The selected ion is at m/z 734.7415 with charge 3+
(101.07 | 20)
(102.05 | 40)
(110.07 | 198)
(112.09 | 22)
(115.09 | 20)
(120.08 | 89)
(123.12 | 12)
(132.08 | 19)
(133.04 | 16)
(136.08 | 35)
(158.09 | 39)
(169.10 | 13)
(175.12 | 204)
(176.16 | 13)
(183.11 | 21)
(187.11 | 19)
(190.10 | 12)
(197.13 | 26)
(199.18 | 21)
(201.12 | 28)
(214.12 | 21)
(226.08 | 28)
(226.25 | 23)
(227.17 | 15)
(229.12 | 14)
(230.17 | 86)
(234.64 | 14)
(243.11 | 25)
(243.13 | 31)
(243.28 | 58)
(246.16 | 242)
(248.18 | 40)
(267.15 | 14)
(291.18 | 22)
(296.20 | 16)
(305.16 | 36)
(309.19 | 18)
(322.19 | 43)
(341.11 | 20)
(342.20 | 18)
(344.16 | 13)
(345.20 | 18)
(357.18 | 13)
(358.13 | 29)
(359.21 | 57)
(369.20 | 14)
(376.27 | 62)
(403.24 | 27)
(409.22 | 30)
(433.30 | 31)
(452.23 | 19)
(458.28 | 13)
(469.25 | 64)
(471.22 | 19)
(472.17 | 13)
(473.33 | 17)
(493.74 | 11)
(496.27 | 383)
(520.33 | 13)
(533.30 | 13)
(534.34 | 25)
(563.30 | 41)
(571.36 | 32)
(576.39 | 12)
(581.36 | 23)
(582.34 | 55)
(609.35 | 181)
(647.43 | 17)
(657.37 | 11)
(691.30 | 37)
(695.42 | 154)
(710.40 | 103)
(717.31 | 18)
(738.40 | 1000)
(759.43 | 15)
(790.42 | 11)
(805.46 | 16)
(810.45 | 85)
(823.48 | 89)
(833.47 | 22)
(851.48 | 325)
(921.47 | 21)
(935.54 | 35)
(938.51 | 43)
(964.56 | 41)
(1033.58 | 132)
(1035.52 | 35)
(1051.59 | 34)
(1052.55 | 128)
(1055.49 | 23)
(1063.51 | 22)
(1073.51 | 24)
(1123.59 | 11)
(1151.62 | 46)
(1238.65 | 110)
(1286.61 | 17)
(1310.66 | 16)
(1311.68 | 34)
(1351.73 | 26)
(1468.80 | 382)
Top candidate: [+229.1629]-EHIEILSVNQDLLFFR
Confidence: very strong
Modifications: a TMT 6/10/11-plex tag on the N-terminus; Monoisotopic mass: 2201.2047 Da; Source protein: Pre-PUA domain-containing protein (NEMVEDRAFT_v1g5623, A7T6F7); Protein positions: 1-16; Species: Nematostella vectensis; Residues whose order the peaks leave open: none
Peak labels:
175.12  y1
322.19  y2
469.25  y3
582.34  y4
695.42  y5
810.45  y6
938.51  y7
1052.55  y8
1151.62  y9
1238.65  y10
1351.73  y11
359.21  b1
496.27  b2
609.35  b3
738.40  b4
851.48  b5
964.56  b6
1051.59  b7
158.09  y1-NH3
305.16  y2-NH3
452.23  y3-NH3
921.47  y7-NH3
1035.52  y8-NH3
833.47  b5-H2O
1033.58  b7-H2O
581.36  a3
710.40  a4
823.48  a5
169.10  int(SV-H2O)
183.11  int(LS-H2O)
187.11  int(SV)
199.18  int(IL-CO)
201.12  int(LS)
214.12  int(VN)
227.17  int(IL)
229.12  int(DL)
243.11  int(NQ)
243.13  int(IE)
342.20  int(DLL)
357.18  int(QDL)
358.13  int(NQD)
471.22  int(NQDL)
101.07  imm(Q)
102.05  imm(E)
110.07  imm(H)
112.09  imm(R-NH3)
120.08  imm(F)
230.17  intact tag

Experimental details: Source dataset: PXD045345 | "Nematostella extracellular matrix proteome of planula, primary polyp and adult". The sample is from Nematostella vectensis. Experimental condition: material: decellularized mesoglea (extracellular matrix). Digest: trypsin. Instrument | Q Exactive.